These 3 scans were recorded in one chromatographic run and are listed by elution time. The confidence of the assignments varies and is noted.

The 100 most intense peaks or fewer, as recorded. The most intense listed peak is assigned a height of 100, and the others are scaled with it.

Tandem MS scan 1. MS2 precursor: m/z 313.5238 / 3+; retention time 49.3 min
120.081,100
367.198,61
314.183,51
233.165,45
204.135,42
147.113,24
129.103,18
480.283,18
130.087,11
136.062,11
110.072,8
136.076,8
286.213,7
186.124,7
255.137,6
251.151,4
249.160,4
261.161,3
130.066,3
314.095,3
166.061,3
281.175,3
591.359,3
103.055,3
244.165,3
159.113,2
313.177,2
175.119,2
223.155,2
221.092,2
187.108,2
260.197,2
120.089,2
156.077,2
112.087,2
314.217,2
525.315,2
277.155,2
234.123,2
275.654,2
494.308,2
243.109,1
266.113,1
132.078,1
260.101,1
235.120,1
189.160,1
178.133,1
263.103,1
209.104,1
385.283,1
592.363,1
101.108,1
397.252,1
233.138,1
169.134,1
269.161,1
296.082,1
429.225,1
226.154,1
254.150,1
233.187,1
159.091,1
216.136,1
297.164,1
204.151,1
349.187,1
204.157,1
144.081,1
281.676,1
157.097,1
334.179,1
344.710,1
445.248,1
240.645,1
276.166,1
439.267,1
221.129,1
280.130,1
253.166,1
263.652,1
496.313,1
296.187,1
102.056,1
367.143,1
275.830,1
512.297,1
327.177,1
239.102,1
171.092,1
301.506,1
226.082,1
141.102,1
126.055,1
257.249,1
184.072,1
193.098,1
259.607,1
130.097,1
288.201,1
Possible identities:
#1 LHPPPHLK (probable, 90%)
Formula: C45H71N13O9
Intensity explained: 15%
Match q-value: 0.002
Cleavage: one end was not made by the enzyme
Order taken from the database: none
Annotation:
- 147.113: y1
- 129.103: y1-18
- 130.087: y1-17
- 110.072: imm H
- 251.151: b2
- 591.359: y5
- 223.155: a2
- 260.197: y2
- 494.308: y4
- 592.363: y5 isotope
- 101.108: imm K
- 397.252: y3
- 233.138: b2-18
- 344.710: y6^2+
- 296.187: y5^2+
- 275.830: y7^3+

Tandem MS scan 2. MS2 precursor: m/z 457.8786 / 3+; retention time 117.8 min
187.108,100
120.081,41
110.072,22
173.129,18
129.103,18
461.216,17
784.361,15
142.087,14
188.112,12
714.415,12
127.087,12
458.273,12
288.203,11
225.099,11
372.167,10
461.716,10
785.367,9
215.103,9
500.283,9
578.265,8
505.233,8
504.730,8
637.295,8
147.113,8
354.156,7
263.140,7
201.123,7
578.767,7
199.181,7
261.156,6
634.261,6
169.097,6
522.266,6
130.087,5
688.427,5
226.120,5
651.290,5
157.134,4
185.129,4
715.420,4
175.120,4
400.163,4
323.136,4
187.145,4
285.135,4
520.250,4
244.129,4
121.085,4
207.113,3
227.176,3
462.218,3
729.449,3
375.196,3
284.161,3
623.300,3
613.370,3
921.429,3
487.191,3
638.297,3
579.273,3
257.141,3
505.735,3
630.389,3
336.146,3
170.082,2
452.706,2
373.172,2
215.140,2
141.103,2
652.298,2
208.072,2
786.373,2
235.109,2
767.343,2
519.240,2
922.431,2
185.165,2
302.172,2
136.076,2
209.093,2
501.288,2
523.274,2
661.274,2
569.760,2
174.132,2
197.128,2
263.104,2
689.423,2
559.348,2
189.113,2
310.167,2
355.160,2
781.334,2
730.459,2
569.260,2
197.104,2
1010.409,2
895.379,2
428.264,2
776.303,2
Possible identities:
#1 DVFSHFDFNNK at M+2 (secure, 99%)
Formula: C63H84N16O19
Intensity explained: 64%
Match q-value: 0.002
Source protein: URB1 ribosome biosis homolog (URB1, A0A8V0Y8Q5)
Order taken from the database: D1-V2
Annotation:
- 187.108: a2
- 120.081: imm F
- 110.072: imm H
- 129.103: y1-18
- 461.216: y7^2+
- 784.361: y6
- 188.112: a2 isotope
- 225.099: SH internal
- 372.167: FSH internal
- 461.716: y7^2+ isotope
- 785.367: y6 isotope
- 215.103: b2
- 578.265: y9^2+
- 505.233: y8^2+ isotope
- 504.730: y8^2+
- 637.295: y5
- 147.113: y1
- 354.156: FSH-18 internal
- 578.767: y9^2+ isotope
- 261.156: y2
- 522.266: y4
- 130.087: y1-17
- 400.163: HFD internal
- 285.135: HF internal
- 244.129: y2-17
- 121.085: imm F isotope
- 207.113: FS-28 internal
- 462.218: y7^2+ 2nd isotope
- 375.196: y3
- 921.429: y7
- 487.191: SHFD internal
- 638.297: y5 isotope
- 579.273: y9^2+ 2nd isotope
- 257.141: HF-28 internal
- 505.735: y8^2+ 2nd isotope
- 452.706: y7-17^2+
- 373.172: FSH internal isotope
- 786.373: y6 2nd isotope
- 235.109: FS internal
- 767.343: y6-17
- 922.431: y7 isotope
- 569.760: y9-18^2+ isotope
- 263.104: FD internal
- 189.113: a2 2nd isotope
- 355.160: FSH-18 internal isotope
- 569.260: y9-18^2+
- 197.104: SH-28 internal

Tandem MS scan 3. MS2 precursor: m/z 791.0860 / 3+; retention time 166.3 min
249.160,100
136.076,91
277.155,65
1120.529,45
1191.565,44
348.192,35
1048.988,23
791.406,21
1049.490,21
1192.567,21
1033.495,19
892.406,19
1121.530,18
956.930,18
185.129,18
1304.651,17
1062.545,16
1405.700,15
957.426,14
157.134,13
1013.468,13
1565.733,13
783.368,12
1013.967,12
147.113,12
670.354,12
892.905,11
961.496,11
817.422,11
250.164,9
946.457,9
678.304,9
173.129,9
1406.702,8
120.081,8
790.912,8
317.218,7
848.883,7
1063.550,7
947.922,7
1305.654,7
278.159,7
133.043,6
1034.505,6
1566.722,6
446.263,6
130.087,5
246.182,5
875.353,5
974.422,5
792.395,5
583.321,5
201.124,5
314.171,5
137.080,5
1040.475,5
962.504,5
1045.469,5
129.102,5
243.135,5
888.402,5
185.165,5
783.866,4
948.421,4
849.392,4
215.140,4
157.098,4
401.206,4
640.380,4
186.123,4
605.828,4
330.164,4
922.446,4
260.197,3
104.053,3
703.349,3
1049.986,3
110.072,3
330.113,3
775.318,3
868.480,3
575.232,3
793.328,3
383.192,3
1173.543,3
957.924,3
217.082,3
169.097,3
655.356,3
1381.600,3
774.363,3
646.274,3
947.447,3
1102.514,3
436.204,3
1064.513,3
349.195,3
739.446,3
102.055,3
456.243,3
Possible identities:
#1 (cam)-VNKLQVELDNVTGLLNQSDSK (outside chance, 20%)
#2 VNK(cam)LQVELDNVTGLLNQSDSK (outside chance, 15%)
Localization is not certain.
Annotation, assuming the first:
- 1062.545: y10
- 147.113: y1
- 961.496: y9
- 678.304: y6
- 1063.550: y10 isotope
- 130.087: y1-17
- 962.504: y9 isotope
- 129.102: a1
- 157.098: b1
- 640.380: b5
- 605.828: b10^2+
- 868.480: b7
- 655.356: b11^2+
- 774.363: y7-17
- 436.204: y4
- 739.446: b6
- 102.055: imm E

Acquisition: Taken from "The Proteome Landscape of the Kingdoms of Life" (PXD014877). Sample details: organism: Gallus gallus; fraction: high-pH fraction 7. The enzyme used for digestion was trypsin. These are HCD spectra acquired on Q Exactive.